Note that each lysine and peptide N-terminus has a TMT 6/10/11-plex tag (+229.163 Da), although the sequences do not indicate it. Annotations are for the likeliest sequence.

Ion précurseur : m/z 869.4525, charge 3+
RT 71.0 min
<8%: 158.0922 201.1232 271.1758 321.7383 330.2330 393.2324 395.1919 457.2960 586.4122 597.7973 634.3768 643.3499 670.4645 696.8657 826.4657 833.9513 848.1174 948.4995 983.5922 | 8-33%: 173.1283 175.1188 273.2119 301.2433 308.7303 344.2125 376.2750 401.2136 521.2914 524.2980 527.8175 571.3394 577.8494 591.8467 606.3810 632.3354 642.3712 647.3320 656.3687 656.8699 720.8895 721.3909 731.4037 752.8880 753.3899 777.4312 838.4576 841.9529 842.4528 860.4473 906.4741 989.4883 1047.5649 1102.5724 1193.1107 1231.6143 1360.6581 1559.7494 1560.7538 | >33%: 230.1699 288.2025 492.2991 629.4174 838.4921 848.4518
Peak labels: y1-NH3+ at 158.0922 | y1+ at 175.1188 | whole tag at 230.1699 | y2-NH3+ at 271.1758 | y2+ at 288.2025 | b5++ at 524.2980 | y5+ at 632.3354 | b2-CH4SO+ at 670.4645 | y6+ at 731.4037 | b9++ at 752.8880 | b9++ isotope at 753.3899 | prec-CH4SO+++ at 848.1174 | y7+ at 860.4473 | b5-CH4SO+ at 983.5922 | y8+ at 989.4883 | y9+ at 1102.5724 | y10+ at 1231.6143 | y11+ at 1360.6581 | y13+ at 1559.7494 | y13+ isotope at 1560.7538
Peptide: M(+15.99)KPTDAQEELEEVQTDLR
How sure: 99%
Runners-up: n/a
Formula: C104[13C]8H186N26[15N]2O40S | Theoretical neutral mass: 2605.3311 Da | Precursor error: +1.8 ppm | Share of listed intensity explained: 38% | Bonds covered: 10 of 17 | Order not fixed by the main ion series: M1-D5, A6-Q7, Q14-D16

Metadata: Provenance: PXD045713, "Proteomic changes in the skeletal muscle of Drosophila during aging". Organism of origin: Drosophila melanogaster. Sample conditions: run type: fraction series; strain: w1118; material: thorax (skeletal muscle), male; mixed conditions: age 1 week and 8 weeks; fraction: 9. The proteins had been digested by trypsin. Measured on Orbitrap Fusion (HCD).